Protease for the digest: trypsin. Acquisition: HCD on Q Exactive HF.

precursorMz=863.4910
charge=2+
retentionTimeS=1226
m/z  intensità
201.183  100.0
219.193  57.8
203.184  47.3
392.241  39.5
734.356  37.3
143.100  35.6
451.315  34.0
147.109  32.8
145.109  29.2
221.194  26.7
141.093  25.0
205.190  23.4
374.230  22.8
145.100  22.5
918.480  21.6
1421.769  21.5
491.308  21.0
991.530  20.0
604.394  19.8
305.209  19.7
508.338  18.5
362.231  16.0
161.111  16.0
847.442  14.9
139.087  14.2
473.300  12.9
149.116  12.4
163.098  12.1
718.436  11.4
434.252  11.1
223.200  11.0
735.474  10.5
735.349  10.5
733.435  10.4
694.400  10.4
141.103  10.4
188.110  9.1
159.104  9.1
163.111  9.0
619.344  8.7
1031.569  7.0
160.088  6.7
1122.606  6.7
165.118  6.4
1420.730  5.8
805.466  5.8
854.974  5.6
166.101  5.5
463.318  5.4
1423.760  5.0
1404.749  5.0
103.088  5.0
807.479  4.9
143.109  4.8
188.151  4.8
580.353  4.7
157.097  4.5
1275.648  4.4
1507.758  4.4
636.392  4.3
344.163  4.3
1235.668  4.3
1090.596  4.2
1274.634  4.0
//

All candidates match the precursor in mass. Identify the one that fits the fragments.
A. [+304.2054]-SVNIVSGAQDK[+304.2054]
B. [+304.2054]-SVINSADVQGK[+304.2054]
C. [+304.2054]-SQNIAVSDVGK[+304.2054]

Select B ([+304.2054]-SVINSADVQGK[+304.2054]). Count the b and y ions that match: 6 for A, 13 for B and 3 for C.

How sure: 0.99
Peak annotations: [(451.315, "y1"), (508.338, "y2"), (636.392, "y3"), (735.474, "y4"), (1122.606, "y8"), (1235.668, "y9"), (392.241, "b1"), (491.308, "b2"), (604.394, "b3"), (718.436, "b4"), (805.466, "b5"), (991.530, "b7"), (1090.596, "b8"), (473.300, "b2-H2O"), (463.318, "a2"), (854.974, "p-NH3++"), (305.209, "whole tag")]